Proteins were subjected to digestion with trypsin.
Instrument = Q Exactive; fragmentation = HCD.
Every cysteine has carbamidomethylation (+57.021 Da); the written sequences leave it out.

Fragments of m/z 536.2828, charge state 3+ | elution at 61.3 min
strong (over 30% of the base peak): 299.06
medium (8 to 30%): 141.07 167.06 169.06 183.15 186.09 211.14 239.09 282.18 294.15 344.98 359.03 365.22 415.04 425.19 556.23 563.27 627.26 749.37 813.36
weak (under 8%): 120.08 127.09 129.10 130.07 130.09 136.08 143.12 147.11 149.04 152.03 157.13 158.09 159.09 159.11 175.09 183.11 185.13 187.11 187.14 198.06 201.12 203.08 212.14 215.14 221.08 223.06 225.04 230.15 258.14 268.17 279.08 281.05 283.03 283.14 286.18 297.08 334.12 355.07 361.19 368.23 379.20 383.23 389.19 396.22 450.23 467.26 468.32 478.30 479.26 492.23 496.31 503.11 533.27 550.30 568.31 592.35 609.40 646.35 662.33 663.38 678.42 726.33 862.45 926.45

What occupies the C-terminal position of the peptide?
Lysine, K.

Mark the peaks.
y1 +K at 147.11, y2 +M(+15.99) at 294.15, y3 +M at 425.19, y4 +M at 556.23, y5 +A at 627.26, y6 +V at 726.33, y7 +S at 813.36, y8 +L at 926.45, b2 +AN at 186.09, b3 +P at 283.14, b4 +I at 396.22, b5 +A at 467.26, b6 +T at 568.31, y1-H2O at 129.10, y1-NH3 at 130.09, y2-CH4SO at 230.15, y3-CH4SO at 361.19, y4-CH4SO at 492.23, y5-CH4SO at 563.27, y6-CH4SO at 662.33, y7-CH4SO at 749.37, y8-CH4SO at 862.45, b2-NH3 at 169.06, b4-NH3 at 379.20, b5-NH3 at 450.23, b6-H2O at 550.30, b7-H2O at 663.38, a2 at 158.09, a4 at 368.23, SVA internal at 258.14, IAT-H2O internal at 268.17, PIA internal at 282.18, IAT internal at 286.18, AMM internal at 334.12, PIAT internal at 383.23, SVAM internal at 389.19, PIATI internal at 496.31, PIATIL internal at 609.40

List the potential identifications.
- ANPIATILSVAMMM(+15.99)K - good

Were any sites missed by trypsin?
No, none.